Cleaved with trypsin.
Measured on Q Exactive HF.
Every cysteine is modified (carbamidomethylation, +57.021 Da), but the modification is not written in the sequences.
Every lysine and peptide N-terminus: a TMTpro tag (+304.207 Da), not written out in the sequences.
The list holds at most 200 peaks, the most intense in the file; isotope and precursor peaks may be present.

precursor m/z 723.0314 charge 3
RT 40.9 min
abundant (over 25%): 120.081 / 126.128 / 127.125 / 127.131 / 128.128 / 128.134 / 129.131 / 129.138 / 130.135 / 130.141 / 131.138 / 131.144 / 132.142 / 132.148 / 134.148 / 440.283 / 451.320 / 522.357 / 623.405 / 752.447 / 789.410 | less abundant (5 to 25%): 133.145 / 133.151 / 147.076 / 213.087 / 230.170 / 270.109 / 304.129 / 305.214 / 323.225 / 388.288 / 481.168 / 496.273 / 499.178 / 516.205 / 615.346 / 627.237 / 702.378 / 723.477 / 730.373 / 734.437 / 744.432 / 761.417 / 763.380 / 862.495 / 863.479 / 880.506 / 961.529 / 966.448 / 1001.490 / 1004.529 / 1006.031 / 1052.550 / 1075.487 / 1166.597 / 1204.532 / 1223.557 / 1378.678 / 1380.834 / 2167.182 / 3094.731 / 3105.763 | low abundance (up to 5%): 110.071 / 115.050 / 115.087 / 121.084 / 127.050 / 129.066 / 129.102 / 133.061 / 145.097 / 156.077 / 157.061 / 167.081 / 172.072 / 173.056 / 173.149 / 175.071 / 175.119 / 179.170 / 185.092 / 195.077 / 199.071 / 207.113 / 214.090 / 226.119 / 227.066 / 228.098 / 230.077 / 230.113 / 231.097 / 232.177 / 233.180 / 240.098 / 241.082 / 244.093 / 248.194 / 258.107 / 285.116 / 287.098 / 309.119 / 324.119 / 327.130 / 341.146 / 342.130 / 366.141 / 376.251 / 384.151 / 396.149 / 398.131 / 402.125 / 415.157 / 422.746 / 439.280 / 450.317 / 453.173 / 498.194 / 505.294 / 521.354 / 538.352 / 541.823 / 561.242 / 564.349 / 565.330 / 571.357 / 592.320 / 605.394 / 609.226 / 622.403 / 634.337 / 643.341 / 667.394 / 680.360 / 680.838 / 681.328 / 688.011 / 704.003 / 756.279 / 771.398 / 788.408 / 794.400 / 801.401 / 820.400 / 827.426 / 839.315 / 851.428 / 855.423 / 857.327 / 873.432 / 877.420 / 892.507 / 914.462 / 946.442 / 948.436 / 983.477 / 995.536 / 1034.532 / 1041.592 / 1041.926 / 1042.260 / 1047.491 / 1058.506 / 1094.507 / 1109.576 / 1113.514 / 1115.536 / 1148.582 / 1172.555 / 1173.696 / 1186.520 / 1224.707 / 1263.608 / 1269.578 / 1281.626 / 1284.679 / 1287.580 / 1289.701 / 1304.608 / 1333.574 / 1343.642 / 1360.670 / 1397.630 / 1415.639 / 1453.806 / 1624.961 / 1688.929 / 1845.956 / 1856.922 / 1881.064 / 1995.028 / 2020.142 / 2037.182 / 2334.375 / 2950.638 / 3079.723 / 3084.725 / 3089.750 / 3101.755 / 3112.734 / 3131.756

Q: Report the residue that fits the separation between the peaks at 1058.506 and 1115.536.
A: The difference is 57.030, which corresponds to glycine (G), residue mass 57.021.

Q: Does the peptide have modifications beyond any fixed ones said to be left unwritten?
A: No modification to report.

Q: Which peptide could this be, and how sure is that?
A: SSFYPDGGGDQETAK [99%]

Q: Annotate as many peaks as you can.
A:
ion	m/z
b4	789.410
y3	623.405
F immonium	120.081
y1	451.320
y2	522.357
reporter	129.138
reporter	127.131
reporter	128.134
reporter	128.128
reporter	131.138
reporter	129.131
reporter	126.128
reporter	130.141
reporter	131.144
reporter	127.125
reporter	132.142
reporter	130.135
reporter	134.148
y4	752.447
reporter	132.148
reporter	133.145
y11	1378.678
reporter	133.151
int(PDGGGD)	499.178
y5-17	863.479
a4	761.417
y5	880.506
int(PD)	213.087
y4-18	734.437
b6	1001.490
tag ion	305.214
y9	1166.597
int(PDG)	270.109
y7	1052.550
y5-18	862.495
int(DGGG)	287.098
y6	995.536
b4-18	771.398
y8	1109.576
b6-18	983.477
y10	1281.626
int(PDGG)	327.130
b10	1287.580
int(PD-28)	185.092
F immonium iso1	121.084
y11-18^2	680.838
y3-18	605.394
int(QE)	258.107
y11-17^2	681.328
int(PDGGG)	384.151
b7	1058.506
int(DQ)	244.093
y10-18	1263.608
b8	1115.536
b9	1172.555
y11-18	1360.670
y9-18	1148.582
int(DGG)	230.077
int(DG)	173.056
b11	1415.639
b11-18	1397.630
int(QE-28)	230.113
int(PD) iso1	214.090
int(GG)	115.050
int(QE-18)	240.098
int(GGG)	172.072
int(ET)	231.097
b10-18	1269.578

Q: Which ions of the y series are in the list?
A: y1, y2, y3, y4, y5, y6, y7, y8, y9, y10 and y11.

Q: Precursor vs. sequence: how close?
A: theoretical_mz=723.0315; error=-0.1 ppm.

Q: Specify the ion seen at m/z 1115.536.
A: The annotation at m/z 1115.536 is b8, which stands for the first 8 residues (SSFYPDGG), charge 1+.